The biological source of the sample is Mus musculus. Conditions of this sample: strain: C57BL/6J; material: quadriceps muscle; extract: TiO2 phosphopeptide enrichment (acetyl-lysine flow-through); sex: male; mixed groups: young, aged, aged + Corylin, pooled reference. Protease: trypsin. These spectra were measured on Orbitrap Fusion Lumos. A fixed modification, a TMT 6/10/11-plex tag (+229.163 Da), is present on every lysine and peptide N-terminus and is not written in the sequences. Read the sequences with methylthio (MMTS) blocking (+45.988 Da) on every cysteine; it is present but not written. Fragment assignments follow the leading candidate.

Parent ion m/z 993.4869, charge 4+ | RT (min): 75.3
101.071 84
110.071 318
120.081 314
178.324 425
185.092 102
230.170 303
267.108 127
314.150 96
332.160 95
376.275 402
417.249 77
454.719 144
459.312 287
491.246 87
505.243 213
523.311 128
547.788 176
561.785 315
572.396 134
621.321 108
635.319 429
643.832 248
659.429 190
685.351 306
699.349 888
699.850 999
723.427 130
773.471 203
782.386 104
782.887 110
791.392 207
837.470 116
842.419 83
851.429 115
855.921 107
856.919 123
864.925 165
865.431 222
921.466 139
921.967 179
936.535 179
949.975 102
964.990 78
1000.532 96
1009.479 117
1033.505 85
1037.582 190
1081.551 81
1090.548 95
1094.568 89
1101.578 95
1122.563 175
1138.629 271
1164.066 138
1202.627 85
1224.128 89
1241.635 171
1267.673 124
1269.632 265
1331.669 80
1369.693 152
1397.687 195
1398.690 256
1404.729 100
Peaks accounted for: 699.850 (b9^2 iso1), 699.349 (b9^2), 635.319 (b8^2), 376.275 (y1), 110.071 (imm(H)), 561.785 (b7^2), 120.081 (imm(F)), 230.170 (whole tag), 459.312 (y2-64), 1138.629 (y8-64), 1269.632 (b8), 1398.690 (b9 iso1), 865.431 (b12^2 iso1), 505.243 (b6^2), 791.392 (b11^2), 773.471 (y5-64), 1397.687 (b9), 659.429 (y4-64), 1037.582 (y7-64), 936.535 (y6-64), 921.967 (b13^2 iso1), 1122.563 (b7), 1241.635 (a8), 864.925 (b12^2), 1369.693 (a9), 454.719 (b5^2), 921.466 (b13^2), 572.396 (y3-64), 723.427 (y4), 523.311 (y2), 267.108 (int HE), 1267.673 (y9-64), 1009.479 (b6), 837.470 (y5), 782.887 (b11-18^2 iso1), 855.921 (b12-18^2), 782.386 (b11-18^2), 185.092 (int PS), 949.975 (b14^2), 1404.729 (y10-64), 1000.532 (y6), 314.150 (int PSF-18), 1101.578 (y7), 332.160 (int PSF), 1094.568 (a7), 491.246 (int ETLF), 1202.627 (y8), 101.071 (imm(Q)), 1331.669 (y9)
Likeliest peptide: FRCPETLFQPSFIGM(ox)ESAGIHETTYNSIM(ox)K
Probability: 99%
Other possibilities: none close
Mods: oxidation on M15 and oxidation on M29; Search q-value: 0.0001; Precursor neutral mass: 3969.918 Da; Order not shown by the fragments: F1-E5, P10-S11, M15-H21, S27-I28